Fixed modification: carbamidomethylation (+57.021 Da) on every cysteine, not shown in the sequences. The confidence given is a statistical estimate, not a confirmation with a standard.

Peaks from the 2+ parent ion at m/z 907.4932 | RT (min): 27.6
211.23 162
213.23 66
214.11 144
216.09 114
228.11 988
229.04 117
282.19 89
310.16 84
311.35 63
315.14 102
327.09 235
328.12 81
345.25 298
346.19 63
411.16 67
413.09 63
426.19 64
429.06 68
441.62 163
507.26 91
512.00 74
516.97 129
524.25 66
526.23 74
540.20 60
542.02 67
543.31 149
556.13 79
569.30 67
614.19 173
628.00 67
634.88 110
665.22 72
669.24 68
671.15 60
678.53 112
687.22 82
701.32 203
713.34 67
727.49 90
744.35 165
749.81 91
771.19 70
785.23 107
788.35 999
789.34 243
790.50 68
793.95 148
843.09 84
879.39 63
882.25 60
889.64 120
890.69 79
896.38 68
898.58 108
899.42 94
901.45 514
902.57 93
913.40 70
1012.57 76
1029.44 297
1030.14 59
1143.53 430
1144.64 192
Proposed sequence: INVNTENQISSAK(but)AVR (confidence 90%)
Modified residues: butyrylation on K13
Calculated monoisotopic mass: 1812.9694 Da
Precursor mass error: +1.4 ppm
Bonds covered: 12 of 15
Annotation:
345.25	y3
543.31	y4
614.19	y5
701.32	y6
788.35	y7
901.45	y8
1029.44	y9
1143.53	y10
687.22	y12^2
744.35	y13^2
793.95	y14^2
228.11	b2
327.09	b3
542.02	b5
671.15	b6
785.23	b7
913.40	b8
526.23	y4-NH3
1012.57	y9-NH3
310.16	b3-NH3
524.25	b5-H2O
896.38	b8-NH3
413.09	a4
898.58	p-H2O^2
789.34	y7 13C
902.57	y8 13C
1144.64	y10 13C

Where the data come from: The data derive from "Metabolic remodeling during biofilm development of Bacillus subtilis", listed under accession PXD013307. In terms of species, the sample is from Bacillus subtilis subsp. subtilis NCIB 3610 = ATCC 6051 = DSM 10. Time-resolved study of metabolic remodeling during pellicle biofilm development in Bacillus subtilis, combining metabolomics, transcriptomics and proteomics. Biofilm cells were sampled at time points from 8 to 32 hours of growth; these runs are proteomic analyses of late biofilm time points. Cell pellets lysed in 6 M guanidine HCl with heating, methanol precipitation, reduction/alkylation (TCEP/CAA) in urea, overnight trypsin digestion, Strata-X desalting; peptides analysed by nanoLC-MS/MS on Orbitrap instruments. Recorded for this sample: strain: NCIB 3610; material: pellicle biofilm cells; time: 28 h. The protease here was trypsin. Fragmented using HCD. Fragment m/z values are accurate only to about 0.5.